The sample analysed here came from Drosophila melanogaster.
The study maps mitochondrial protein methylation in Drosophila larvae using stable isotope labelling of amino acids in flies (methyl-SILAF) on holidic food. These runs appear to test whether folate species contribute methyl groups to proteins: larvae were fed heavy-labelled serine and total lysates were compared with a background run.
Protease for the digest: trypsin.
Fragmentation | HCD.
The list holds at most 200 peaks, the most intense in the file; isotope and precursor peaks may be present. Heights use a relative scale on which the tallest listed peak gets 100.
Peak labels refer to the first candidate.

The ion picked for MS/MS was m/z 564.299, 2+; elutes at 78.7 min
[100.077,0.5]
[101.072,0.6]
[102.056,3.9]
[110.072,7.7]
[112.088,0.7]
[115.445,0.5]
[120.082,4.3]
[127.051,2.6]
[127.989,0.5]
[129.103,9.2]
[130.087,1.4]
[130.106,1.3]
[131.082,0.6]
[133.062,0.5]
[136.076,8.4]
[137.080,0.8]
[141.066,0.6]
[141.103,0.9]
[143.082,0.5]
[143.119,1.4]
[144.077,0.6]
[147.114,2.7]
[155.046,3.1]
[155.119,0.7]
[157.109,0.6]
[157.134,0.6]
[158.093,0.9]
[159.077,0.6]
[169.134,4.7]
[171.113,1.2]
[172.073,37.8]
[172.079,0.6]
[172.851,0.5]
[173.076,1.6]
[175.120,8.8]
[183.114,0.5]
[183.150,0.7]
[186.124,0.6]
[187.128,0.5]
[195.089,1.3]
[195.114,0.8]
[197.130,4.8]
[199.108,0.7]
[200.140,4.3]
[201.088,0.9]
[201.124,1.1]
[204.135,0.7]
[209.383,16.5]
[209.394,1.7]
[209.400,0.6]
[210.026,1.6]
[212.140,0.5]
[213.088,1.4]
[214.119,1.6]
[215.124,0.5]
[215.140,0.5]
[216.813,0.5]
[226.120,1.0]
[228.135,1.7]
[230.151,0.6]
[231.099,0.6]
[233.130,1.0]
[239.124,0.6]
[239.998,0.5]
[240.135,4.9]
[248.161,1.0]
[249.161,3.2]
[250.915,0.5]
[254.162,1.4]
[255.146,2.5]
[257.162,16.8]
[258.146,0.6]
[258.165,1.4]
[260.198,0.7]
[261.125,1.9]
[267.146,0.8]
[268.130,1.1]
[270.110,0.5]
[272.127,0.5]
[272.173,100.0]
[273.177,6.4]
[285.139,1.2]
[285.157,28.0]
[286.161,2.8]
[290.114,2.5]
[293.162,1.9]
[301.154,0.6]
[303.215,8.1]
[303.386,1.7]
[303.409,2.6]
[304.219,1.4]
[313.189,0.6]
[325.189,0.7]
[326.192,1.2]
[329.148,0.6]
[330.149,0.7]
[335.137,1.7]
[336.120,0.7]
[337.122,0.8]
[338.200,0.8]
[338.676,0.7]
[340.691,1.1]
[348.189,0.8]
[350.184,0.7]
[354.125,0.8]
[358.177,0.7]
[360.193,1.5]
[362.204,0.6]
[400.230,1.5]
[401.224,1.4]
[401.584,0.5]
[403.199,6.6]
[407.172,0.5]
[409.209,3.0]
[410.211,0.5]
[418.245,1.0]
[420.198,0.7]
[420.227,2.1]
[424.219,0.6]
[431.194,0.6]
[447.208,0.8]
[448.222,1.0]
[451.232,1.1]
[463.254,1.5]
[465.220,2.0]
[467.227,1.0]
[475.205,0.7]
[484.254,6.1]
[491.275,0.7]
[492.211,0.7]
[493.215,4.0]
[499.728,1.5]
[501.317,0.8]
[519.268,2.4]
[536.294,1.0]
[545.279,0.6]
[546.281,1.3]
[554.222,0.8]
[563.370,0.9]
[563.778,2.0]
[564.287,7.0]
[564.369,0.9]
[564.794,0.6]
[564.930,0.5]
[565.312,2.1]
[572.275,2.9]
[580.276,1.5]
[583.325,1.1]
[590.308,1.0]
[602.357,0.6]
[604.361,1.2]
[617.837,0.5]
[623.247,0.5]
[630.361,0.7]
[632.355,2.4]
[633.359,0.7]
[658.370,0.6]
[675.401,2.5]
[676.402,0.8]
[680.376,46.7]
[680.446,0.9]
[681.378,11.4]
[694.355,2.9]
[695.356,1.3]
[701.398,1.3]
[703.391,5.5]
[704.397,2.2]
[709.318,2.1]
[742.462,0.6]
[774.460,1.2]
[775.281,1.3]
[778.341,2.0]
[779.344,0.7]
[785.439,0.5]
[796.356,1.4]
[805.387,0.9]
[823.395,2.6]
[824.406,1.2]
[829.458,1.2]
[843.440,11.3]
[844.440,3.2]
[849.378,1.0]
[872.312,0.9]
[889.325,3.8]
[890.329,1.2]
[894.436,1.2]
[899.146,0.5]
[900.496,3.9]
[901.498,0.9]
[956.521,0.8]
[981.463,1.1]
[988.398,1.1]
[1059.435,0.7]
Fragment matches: 175.120 (y1); 272.173 (y2); 484.254 (y4); 583.325 (y5); 680.376 (y6); 340.691 (y6++); 843.440 (y7); 956.521 (y8); 172.073 (b2); 285.157 (b3); 448.222 (b4); 545.279 (b5); 157.109 (y1-H2O); 158.093 (y1-NH3); 254.162 (y2-H2O); 255.146 (y2-NH3); 467.227 (y4-NH3); 155.046 (b2-NH3); 267.146 (b3-H2O); 268.130 (b3-NH3); 431.194 (b4-NH3); 144.077 (a2); 257.162 (a3); 420.227 (a4); 169.134 (internal-PV-CO); 197.130 (internal-PV); 200.140 (internal-NI-CO); 213.088 (internal-PD); 228.135 (internal-NI); 233.130 (internal-YP-CO); 261.125 (internal-YP); 360.193 (internal-YPV); 409.209 (internal-PVPD); 112.088 (Imm-R-NH3); 136.076 (Imm-Y); 137.080 (Imm-Y isotope); 173.076 (b2 isotope); 258.165 (a3 isotope); 273.177 (y2 isotope); 286.161 (b3 isotope); 410.211 (internal-PVPD isotope); 681.378 (y6 isotope); 844.440 (y7 isotope)
Interpretation: GNIYPVPDPR [0.99]
PTMs: none; Chemical formula: C51H78N14O15; Calculated monoisotopic mass: 1126.5771 Da; Explained intensity: 59%; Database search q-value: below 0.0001; Protein match: L-2-hydroxyglutarate dehydrogenase, mitochondrial (L2HGDH, Q9VJ28); Protein's organism: Drosophila melanogaster; Order not fixed by the main ion series: G1-N2, P7-D8